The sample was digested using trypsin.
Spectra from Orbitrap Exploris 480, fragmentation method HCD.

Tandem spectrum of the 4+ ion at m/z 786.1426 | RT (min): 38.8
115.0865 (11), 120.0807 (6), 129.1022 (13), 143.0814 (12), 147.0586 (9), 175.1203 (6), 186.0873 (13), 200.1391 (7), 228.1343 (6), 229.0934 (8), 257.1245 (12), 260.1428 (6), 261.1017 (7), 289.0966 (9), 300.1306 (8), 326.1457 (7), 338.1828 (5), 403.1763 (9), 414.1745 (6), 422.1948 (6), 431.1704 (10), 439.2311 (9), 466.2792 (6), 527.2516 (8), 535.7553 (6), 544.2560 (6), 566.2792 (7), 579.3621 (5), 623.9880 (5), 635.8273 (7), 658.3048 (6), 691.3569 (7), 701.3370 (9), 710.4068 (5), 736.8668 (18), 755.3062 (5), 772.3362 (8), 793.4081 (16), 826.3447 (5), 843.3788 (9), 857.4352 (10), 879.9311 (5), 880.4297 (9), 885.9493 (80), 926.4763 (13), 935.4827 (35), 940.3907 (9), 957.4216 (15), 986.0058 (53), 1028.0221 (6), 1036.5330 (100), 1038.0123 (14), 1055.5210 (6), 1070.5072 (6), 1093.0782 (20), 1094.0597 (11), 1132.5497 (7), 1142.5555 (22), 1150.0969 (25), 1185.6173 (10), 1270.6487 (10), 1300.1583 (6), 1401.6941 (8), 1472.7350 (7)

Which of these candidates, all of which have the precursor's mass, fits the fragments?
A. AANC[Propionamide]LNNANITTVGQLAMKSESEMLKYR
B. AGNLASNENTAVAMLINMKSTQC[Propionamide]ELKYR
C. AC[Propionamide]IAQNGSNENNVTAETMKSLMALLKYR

AANC[Propionamide]LNNANITTVGQLAMKSESEMLKYR (A).

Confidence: strong
Assignments: 175.1203 = y1, 338.1828 = y2, 466.2792 = y3, 579.3621 = y4, 710.4068 = y5, 926.4763 = y7, 1055.5210 = y8, 1142.5555 = y9, 1270.6487 = y10, 635.8273 = y10²⁺, 1401.6941 = y11, 1472.7350 = y12, 736.8668 = y12²⁺, 793.4081 = y13²⁺, 857.4352 = y14²⁺, 885.9493 = y15²⁺, 935.4827 = y16²⁺, 623.9880 = y16³⁺, 986.0058 = y17²⁺, 1036.5330 = y18²⁺, 691.3569 = y18³⁺, 1093.0782 = y19²⁺, 1150.0969 = y20²⁺, 1185.6173 = y21²⁺, 143.0814 = b2, 257.1245 = b3, 431.1704 = b4, 544.2560 = b5, 658.3048 = b6, 772.3362 = b7, 843.3788 = b8, 957.4216 = b9, 1070.5072 = b10, 1028.0221 = y18-NH3²⁺, 826.3447 = b8-NH3, 940.3907 = b9-NH3, 115.0865 = a2, 403.1763 = a4, 186.0873 = internal AN, 200.1391 = internal LN-CO, 228.1343 = internal LN, 229.0934 = internal NN, 260.1428 = internal MK, 261.1017 = internal NC[Propionamide]-CO, 289.0966 = internal NC[Propionamide], 300.1306 = internal NNA, 414.1745 = internal NNAN